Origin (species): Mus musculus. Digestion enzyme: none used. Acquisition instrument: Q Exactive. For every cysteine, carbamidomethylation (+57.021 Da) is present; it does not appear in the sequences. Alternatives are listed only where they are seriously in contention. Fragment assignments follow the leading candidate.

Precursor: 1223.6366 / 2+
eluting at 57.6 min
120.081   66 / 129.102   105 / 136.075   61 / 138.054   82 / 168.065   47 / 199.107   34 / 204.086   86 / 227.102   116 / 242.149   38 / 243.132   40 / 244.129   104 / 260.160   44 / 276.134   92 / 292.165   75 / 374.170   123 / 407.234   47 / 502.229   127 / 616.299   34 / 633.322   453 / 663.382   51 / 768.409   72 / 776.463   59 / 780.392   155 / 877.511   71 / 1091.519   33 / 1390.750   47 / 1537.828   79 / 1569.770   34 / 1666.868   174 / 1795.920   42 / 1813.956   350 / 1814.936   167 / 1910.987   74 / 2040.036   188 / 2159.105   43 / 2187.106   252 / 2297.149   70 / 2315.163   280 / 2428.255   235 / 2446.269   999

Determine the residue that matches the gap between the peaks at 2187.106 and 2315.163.
Gap: 128.057 | Match: glutamine (Q) | Residue mass: 128.059

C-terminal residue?
Leucine or isoleucine, L/I.

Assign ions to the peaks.
ion	m/z
y2 +QL	260.160
y5 +PEF	633.322
y6 +F	780.392
y13	1569.770
b3 +SGV	244.129
b6 +YKK	663.382
b7 +L	776.463
b8 +T	877.511
b13	1390.750
b14 +F	1537.828
b15 +E	1666.868
b16 +F	1813.956
b17 +P	1910.987
b18 +E	2040.036
b19 +F	2187.106
b20 +Q	2315.163
y2-H2O	242.149
y2-NH3	243.132
y5-NH3	616.299
b16-H2O	1795.920
b20-H2O	2297.149
a19	2159.105
precursor	2446.269
int. PE-CO	199.107
int. PE	227.102
int. FQ	276.134
int. YK	292.165
int. EFP	374.170
int. PEFQ	502.229
Imm-F	120.081
Imm-Y	136.075

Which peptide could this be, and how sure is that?
SGVYKKLTGKDVNFEFPEFQL, 99%

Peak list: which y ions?
y2, y5, y6 and y13.

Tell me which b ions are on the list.
b3, b6, b7, b8, b13, b14, b15, b16, b17, b18, b19 and b20.

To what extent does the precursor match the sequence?
Using the theoretical m/z of 1223.6363, one obtains an error of +0.3 ppm.

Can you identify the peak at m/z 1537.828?
The ion b14 gives the peak at m/z 1537.828; it corresponds to the first 14 residues (SGVYKKLTGKDVNF), charge 1+.